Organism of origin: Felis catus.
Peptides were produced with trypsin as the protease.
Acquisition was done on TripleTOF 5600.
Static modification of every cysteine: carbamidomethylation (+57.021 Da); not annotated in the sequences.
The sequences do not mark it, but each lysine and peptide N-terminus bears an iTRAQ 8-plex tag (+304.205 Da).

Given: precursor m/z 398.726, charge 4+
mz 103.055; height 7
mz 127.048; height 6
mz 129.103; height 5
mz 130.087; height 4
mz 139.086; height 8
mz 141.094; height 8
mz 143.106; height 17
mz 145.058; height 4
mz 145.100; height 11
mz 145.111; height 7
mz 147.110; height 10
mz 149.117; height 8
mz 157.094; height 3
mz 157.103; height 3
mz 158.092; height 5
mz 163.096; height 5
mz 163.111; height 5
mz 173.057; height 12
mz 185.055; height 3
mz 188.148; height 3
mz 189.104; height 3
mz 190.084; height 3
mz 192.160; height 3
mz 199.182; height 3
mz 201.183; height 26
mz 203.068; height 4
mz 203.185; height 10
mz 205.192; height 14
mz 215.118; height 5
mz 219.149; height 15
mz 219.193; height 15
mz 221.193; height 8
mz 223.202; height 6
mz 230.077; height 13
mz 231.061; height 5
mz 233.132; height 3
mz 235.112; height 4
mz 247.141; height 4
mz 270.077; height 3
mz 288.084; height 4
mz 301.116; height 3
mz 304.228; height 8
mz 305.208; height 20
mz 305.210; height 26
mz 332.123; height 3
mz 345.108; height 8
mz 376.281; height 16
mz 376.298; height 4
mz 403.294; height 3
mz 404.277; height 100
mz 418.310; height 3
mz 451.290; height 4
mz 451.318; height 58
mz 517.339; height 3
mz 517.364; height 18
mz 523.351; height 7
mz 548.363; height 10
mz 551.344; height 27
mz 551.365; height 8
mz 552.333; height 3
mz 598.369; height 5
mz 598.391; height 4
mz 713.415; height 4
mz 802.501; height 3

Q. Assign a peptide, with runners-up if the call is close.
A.
1. VFVGGDDFK	secure

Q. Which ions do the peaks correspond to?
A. y1 = 451.318; y2 = 598.391; y3 = 713.415; b1 = 404.277; b2 = 551.344; a1 = 376.281; a2 = 523.351; internal-GGD = 230.077; internal-GDD = 288.084

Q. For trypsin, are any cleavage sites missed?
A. No.

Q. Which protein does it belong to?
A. Inositol-3-phosphate synthase 1 (ISYNA1, A0ABI8ANK3), residues 415 to 423.

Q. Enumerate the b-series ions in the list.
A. b1 and b2.